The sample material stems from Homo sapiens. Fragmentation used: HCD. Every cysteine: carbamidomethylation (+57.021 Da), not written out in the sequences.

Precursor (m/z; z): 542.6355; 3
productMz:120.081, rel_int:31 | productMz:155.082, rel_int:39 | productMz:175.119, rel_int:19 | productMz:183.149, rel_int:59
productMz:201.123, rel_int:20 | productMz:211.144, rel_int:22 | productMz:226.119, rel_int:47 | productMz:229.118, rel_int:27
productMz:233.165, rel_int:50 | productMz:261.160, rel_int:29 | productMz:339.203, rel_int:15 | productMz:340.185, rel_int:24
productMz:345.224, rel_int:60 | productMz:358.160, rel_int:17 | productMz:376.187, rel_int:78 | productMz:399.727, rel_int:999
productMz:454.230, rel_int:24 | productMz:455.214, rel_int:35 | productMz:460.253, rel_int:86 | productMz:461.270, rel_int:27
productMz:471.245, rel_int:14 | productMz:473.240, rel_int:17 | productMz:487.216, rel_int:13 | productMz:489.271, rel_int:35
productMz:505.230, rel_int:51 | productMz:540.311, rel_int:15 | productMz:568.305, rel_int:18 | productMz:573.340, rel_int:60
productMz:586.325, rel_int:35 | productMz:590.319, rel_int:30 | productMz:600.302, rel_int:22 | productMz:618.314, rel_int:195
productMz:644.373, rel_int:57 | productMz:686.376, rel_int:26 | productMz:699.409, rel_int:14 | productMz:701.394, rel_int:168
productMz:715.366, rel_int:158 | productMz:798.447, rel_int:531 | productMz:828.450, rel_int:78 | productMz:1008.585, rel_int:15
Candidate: FLDLEPIPGALDAVR 0.99
Precursor error: +1.4 ppm
Matched intensity: 93%
Source protein: 5'(3')-deoxyribonucleotidase, cytosolic type (NT5C, Q8TCD5)
Neutral mass: 1624.885 Da
Order not shown by the fragments: F1-L2, A13-V14
Interpreted peaks: Imm-F 120.081; internal PG 155.082; y1 175.119; internal PI-CO 183.149; internal LD-CO 201.123; internal PI 211.144; internal PGA 226.119; internal LD 229.118; a2 233.165; b2 261.160; internal IPGA 339.203; internal LEP 340.185; y3 345.224; internal DLE 358.160; b3 376.187; y8²⁺ 399.727; internal PGALD 454.230; internal DLEP 455.214; y4 460.253; internal LDLE 471.245; b4 489.271; y5 573.340; a5 590.319; b5-H2O 600.302; b5 618.314; y6 644.373; y7 701.394; b6 715.366; y8 798.447; b7 828.450; y10 1008.585